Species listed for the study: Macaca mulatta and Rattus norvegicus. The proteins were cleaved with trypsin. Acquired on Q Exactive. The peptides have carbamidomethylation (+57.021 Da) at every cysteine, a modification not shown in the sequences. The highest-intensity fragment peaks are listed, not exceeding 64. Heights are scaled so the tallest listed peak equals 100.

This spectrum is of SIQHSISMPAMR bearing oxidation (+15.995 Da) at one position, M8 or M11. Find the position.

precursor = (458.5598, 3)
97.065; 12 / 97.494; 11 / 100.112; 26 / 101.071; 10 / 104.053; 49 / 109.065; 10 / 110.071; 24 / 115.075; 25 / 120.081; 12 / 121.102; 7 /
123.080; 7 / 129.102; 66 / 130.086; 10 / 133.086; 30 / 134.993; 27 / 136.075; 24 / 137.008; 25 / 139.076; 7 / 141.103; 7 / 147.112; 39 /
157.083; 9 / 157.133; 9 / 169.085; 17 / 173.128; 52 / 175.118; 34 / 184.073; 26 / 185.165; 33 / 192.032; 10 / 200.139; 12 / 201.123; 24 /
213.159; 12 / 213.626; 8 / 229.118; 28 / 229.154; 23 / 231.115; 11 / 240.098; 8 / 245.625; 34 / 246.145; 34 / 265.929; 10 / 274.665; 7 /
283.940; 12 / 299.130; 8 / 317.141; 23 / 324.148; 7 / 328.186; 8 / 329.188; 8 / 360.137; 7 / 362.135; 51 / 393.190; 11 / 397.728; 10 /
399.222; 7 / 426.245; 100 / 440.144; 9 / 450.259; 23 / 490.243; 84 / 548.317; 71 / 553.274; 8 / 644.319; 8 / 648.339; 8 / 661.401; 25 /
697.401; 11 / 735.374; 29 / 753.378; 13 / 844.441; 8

The modification sits at M11, so the peptide is SIQHSISMPAM(+15.99)R. Compatible with y4++ at 245.625 and y3 at 393.190: M11. Not compatible: M8.

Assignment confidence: 99%
Assignments: 175.118 = y1 +R, 393.190 = y3 +AM(+15.99), 490.243 = y4 +P, 245.625 = y4++, 201.123 = b2 +SI, 553.274 = b5 +QHS, 426.245 = y4-CH4SO, 213.626 = y4-CH4SO++, 644.319 = y6-CH4SO, 648.339 = b6-H2O, 735.374 = b7-H2O, 173.128 = a2, 101.071 = Imm-Q, 104.053 = Imm-M, 110.071 = Imm-H